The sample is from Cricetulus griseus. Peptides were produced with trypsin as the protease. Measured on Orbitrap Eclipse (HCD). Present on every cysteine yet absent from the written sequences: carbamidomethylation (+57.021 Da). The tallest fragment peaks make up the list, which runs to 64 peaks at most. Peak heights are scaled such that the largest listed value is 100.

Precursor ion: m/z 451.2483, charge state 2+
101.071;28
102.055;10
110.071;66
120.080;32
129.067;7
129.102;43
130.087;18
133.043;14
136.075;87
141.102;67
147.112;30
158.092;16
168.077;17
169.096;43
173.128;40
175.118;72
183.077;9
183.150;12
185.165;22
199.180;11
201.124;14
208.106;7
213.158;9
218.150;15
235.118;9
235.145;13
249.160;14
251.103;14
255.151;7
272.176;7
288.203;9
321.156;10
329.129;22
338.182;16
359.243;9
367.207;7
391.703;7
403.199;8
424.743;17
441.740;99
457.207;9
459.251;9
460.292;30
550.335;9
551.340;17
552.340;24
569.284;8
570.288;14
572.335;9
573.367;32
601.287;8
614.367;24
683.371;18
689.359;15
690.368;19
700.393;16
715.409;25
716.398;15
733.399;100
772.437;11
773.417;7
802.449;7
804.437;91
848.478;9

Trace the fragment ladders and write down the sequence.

Precursor (2+) at m/z 451.2483: neutral mass 900.482 Da.

Stepping through the y ions from the C-terminus, beginning from water plus a proton (19.018):
y1 175.118: +156.100 = R
y2 288.203: +113.085 = L/I
y3 359.243: +71.040 = A
y4 460.292: +101.049 = T
y5 573.367: +113.075 = L/I
y6 733.399: +160.032 = C(+57.02)
y7 804.437: +71.038 = A
From the final y ion to the full peptide (MH+): 97.05 = P

b series, N-terminal end first, starting from the mass of a proton (1.007):
b2 169.096: +168.089 = a mass that would fit A + P
b3 329.129: +160.033 = C(+57.02)

PACLTALR is the matched peptide, and its calculated mass is 900.485 Da. The steps do not tell L from I, so the letters chosen there are not shown by the ladders.

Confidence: 0.99
Labelled peaks: 733.399 (y6) | 804.437 (y7) | 175.118 (y1) | 141.102 (a2) | 169.096 (b2) | 573.367 (y5) | 460.292 (y4) | 329.129 (b3) | 158.092 (y1-NH3) | 133.043 (Imm-C(cam)) | 359.243 (y3) | 288.203 (y2) | 367.207 (y6++)